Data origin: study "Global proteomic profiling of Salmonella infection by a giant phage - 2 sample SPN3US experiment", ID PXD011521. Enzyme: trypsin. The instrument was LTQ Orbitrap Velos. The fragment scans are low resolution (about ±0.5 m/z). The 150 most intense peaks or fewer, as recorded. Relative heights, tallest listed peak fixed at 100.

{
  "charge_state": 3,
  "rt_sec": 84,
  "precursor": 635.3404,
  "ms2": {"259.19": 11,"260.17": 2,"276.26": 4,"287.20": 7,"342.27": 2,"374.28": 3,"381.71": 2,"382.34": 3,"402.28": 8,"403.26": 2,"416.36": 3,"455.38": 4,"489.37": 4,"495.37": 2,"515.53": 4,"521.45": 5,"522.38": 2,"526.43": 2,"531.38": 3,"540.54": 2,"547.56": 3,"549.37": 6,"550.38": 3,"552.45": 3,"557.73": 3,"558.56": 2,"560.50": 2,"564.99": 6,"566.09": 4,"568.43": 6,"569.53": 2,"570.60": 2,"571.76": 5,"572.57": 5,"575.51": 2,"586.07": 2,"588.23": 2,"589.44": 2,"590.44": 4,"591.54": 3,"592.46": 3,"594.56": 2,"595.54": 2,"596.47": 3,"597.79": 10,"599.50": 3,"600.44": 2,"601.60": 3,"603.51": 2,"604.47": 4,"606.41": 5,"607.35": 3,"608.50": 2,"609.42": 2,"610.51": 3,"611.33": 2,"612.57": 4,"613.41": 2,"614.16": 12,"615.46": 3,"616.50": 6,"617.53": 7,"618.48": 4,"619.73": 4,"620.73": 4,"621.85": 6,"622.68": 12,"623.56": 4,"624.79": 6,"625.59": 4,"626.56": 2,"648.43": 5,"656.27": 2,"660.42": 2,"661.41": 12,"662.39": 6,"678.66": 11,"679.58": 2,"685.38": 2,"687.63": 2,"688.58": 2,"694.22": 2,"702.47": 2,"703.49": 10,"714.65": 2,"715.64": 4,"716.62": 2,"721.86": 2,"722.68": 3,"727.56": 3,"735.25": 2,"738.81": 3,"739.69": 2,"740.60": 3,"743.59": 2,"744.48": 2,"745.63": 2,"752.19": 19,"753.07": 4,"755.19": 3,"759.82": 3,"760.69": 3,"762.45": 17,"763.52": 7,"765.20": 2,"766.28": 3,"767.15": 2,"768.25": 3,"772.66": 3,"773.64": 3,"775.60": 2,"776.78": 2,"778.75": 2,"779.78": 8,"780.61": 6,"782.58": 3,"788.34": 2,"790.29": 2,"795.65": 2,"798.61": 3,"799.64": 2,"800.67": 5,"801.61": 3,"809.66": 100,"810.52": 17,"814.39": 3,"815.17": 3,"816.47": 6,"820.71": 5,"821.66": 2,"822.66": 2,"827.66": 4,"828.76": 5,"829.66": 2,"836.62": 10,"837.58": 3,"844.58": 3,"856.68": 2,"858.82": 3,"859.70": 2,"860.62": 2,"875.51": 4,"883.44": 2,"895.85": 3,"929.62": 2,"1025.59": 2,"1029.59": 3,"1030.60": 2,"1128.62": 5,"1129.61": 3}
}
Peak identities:
* 259.19 = a(2)
* 287.20 = b(2)
* 402.28 = b(3)
* 403.26 = b(3) M+1
* 489.37 = y(4)
* 549.37 = b(4)
* 622.68 = b(11)^2
* 648.43 = b(5)
* 661.41 = y(6)
* 662.39 = y(6) M+1
* 678.66 = y(13)^2
* 752.19 = y(14)^2
* 762.45 = y(7)
* 763.52 = y(7) M+1
* 809.66 = y(15)^2
* 875.51 = y(8)
* 1029.59 = b(9)
* 1030.60 = b(9) M+1
* 1128.62 = y(11)
* 1129.61 = y(11) M+1
Matches:
* (+26.02)-IFDFVKPGVITGDDVQK - 0.80
Observed mass: 1902.999 Da